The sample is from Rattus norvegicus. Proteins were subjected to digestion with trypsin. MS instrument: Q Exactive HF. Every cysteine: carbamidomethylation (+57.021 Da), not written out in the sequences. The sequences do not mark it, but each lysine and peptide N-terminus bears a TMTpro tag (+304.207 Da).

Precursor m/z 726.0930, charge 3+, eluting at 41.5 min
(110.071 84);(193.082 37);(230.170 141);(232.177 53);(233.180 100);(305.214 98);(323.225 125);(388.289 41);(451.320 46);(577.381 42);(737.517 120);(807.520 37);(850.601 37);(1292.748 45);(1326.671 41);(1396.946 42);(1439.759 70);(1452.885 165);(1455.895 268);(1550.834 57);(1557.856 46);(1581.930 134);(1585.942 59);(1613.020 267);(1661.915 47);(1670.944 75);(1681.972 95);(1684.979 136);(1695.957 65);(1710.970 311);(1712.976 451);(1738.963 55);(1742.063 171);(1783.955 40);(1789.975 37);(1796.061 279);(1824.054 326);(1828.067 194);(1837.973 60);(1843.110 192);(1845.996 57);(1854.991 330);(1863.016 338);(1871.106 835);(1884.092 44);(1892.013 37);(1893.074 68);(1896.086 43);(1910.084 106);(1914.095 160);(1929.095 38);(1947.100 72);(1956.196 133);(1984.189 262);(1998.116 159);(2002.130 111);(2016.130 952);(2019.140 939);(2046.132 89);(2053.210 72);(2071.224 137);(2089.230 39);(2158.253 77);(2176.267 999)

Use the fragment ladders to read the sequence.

Neutral precursor mass: 2175.257 Da, from m/z 726.0930 at charge 3+.

y series (read from the C-terminus; start 19.018, water plus a proton):
y2 193.082: +174.064 = maybe S + S
y ion 1326.671: +1133.589 = residues left unassigned
y ion 1439.759: +113.088 = L/I
Last y ion to whole peptide (MH+): 736.51 = K(+304.21) with the terminal +304.21

b ladder from the N-terminus, baseline proton = 1.007:
b1 737.517: +736.510 = K(+304.21) with the terminal +304.21
b2 850.601: +113.084 = L/I
b4 1396.946: +546.345 = perhaps K(+304.21) + N (order unknown)
b6 1613.020: +216.074 = perhaps D + T, or E + S (order unknown)
b7 1742.063: +129.043 = E
b8 1871.106: +129.043 = E
b9 1984.189: +113.083 = L/I
b10 2071.224: +87.035 = S
Subtracting water and the last b ion from MH+: 87.03 = S

Putting the steps together: KL(546.345 Da)(216.074 Da)EELSS. This is not a full sequence. Any L could be I.

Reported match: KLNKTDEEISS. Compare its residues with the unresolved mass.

Gap 546.345 -> NK[+304.2071] (546.345)
Gap 216.074 -> TD (216.075)
Its calculated mass is 2175.257 Da, and the precursor gives 2175.257.

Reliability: confident
Annotated peaks: y2 193.082; cleaved tag 305.214; b1 737.517; b2 850.601; y9 1326.671; b4 1396.946; y10 1439.759; b6 1613.020; b7 1742.063; a8 1843.110; b8 1871.106; a9 1956.196; b9 1984.189; b10-H2O 2053.210; b10 2071.224; parent 2176.267